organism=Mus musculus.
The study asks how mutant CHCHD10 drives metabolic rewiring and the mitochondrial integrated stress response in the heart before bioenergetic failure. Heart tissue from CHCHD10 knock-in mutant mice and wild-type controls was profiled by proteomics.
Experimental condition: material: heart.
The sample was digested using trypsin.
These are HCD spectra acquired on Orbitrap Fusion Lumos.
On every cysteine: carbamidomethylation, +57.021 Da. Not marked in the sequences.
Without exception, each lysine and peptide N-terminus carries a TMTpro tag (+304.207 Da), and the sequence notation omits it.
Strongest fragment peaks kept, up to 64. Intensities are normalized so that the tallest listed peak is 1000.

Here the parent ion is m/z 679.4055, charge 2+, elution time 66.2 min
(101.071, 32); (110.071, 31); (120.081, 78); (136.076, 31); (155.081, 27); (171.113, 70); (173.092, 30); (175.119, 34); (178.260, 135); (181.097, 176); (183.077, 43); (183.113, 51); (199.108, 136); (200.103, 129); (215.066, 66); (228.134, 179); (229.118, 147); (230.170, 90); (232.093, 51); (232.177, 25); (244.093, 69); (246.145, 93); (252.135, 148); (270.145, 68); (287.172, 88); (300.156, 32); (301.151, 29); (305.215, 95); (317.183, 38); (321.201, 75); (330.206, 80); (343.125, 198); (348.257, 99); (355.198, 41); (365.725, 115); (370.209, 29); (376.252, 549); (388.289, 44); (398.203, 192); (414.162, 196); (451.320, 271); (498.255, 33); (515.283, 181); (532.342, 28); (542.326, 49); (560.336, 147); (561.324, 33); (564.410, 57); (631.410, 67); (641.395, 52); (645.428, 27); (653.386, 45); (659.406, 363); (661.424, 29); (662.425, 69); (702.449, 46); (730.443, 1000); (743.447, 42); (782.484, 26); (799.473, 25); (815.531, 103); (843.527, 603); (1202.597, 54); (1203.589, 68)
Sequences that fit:
- APSVALPTAQV, 99%
Formula: C55[13C]7H105N13[15N]2O18; Calculated monoisotopic mass: 1356.7938 Da; Error: +2.0 ppm; Organism: Mus musculus; Neutral mass: 1356.796 Da; Termini: one end was not made by the enzyme; Order taken from the database: P2-S3, P7-T8, Q10-V11
Fragment ions: 101.071 [Imm-Q]; 155.081 [internal TA-H2O]; 171.113 [internal VA]; 173.092 [internal TA]; 181.097 [internal PT-H2O]; 199.108 [internal PT]; 200.103 [internal AQ]; 228.134 [y2-H2O]; 229.118 [y2-NH3]; 246.145 [y2]; 252.135 [internal PTA-H2O]; 270.145 [internal PTA]; 300.156 [y3-NH3]; 301.151 [internal TAQ]; 305.215 [whole tag]; 317.183 [y3]; 348.257 [a1]; 355.198 [internal PSVA]; 376.252 [b1]; 398.203 [internal PTAQ]; 498.255 [y5-NH3]; 515.283 [y5]; 532.342 [a3]; 542.326 [b3-H2O]; 560.336 [b3]; 631.410 [a4]; 641.395 [b4-H2O]; 659.406 [b4]; 702.449 [a5]; 730.443 [b5]; 815.531 [a6]; 843.527 [b6]